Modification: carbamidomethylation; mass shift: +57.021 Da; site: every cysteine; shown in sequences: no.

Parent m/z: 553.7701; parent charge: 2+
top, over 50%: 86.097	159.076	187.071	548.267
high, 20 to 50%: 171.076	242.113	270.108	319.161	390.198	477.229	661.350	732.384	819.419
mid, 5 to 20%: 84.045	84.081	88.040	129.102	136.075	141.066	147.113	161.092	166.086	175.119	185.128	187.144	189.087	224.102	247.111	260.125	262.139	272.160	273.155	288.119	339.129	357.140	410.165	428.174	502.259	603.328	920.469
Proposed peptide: DATSAIASAGS(fo)K
ID confidence: highly likely
Mods: formylation on S11; Elemental formula: C44H75N13O20; Calculated mass: 1105.5251 Da; Precursor mass error: +0.5 ppm; Bonds covered: 10 of 11
Assigned peaks: y1 147.11 | y2 262.14 | y3 319.16 | y4 390.20 | y5 477.23 | y6 548.27 | y7 661.35 | y8 732.38 | y9 819.42 | y10 920.47 | b2 187.07 | b3 288.12 | y1-18 129.10 | b3-18 270.11 | b4-18 357.14 | b5-18 428.17 | a1 88.04 | a2 159.08 | a3 260.13 | int. TS-28 161.09 | int. TS-18 171.08 | int. AI 185.13 | int. TS 189.09 | int. SAI 272.16 | imm. K-17 84.08 | imm. L/I 86.10

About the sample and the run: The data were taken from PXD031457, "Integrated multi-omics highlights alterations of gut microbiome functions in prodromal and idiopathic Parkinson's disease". Conditions of this sample: organism: human gut metagenome; material: feces; clinical group: idiopathic REM sleep behaviour disorder. The protein sample was treated with trypsin for digestion. The data come from Q Exactive HF.